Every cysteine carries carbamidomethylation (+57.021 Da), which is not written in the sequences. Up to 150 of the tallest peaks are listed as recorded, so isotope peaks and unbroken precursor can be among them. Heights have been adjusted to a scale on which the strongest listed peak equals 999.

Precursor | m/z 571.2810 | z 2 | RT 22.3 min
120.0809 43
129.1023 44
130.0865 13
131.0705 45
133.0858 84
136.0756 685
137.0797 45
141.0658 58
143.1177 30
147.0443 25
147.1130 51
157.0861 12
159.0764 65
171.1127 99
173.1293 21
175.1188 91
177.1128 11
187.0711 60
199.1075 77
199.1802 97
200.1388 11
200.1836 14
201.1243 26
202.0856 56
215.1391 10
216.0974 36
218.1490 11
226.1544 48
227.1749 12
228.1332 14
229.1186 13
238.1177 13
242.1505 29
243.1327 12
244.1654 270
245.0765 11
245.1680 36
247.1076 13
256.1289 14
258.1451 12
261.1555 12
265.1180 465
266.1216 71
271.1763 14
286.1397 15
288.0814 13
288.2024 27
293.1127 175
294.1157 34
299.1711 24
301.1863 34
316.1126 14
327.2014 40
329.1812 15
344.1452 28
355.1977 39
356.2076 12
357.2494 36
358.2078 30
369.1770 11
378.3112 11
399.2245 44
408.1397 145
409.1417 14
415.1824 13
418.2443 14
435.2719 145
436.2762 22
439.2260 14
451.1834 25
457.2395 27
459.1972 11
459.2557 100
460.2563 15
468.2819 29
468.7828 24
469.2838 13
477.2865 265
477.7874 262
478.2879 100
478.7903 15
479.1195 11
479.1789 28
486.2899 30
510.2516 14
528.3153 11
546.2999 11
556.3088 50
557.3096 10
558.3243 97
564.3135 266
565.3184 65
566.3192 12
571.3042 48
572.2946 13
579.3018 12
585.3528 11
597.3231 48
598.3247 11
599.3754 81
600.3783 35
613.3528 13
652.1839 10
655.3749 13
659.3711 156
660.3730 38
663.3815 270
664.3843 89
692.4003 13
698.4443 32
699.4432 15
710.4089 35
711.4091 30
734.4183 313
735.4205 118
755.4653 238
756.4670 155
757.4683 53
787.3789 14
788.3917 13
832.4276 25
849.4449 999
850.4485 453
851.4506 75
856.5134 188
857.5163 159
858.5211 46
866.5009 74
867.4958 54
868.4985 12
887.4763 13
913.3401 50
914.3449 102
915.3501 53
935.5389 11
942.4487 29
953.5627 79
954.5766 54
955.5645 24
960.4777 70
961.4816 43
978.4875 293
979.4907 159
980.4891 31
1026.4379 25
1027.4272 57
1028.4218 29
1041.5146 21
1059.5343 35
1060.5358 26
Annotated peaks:
849.4449: y7
136.0756: immonium Y
265.1180: a2
850.4485: y7+i
734.4183: y6
978.4875: y8
663.3815: y5
564.3135: y4
293.1127: b2
979.4907: y8+i
408.1397: b3
435.2719: y3
735.4205: y6+i
171.1127: int AV
175.1188: y1
664.3843: y5+i
851.4506: y7+2i
266.1216: a2+i
960.4777: y8-18
565.3184: y4+i
137.0797: immonium Y+i
120.0809: immonium F
961.4816: y8-18+i
294.1157: b2+i
980.4891: y8+2i
143.1177: int AV-28
479.1789: b4
288.2024: y2
201.1243: int VQ(+0.98)-28
451.1834: a4
436.2762: y3+i
286.1397: int DAV
316.1126: int EDA
271.1763: y2-17
409.1417: b3+i
418.2443: y3-17
229.1186: int VQ(+0.98)
415.1824: int EDAV
566.3192: y4+2i
546.2999: y4-18
245.0765: int ED
Leading candidate: YEDAVQ(+0.98)FIR (prob. 0.99)
Share of listed intensity explained: 53%
Bond coverage: 8 of 8
Measured neutral mass: 1140.547 Da
Residues the ladder does not order: none
Probably co-isolated: ADPTGVLELPK [z=2] - y1 147.1130, b2 187.0711, y2 244.1654, y3 357.2494, y4 486.2899, y5 599.3754, y6 698.4443, y7 755.4653, y8 856.5134, y9 953.5627

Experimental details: Organism: Homo sapiens. Experimental condition: run type: fraction series; strain: HEK293; material: cells; fraction: 06. Digestion: trypsin. MS/MS fragmentation: HCD.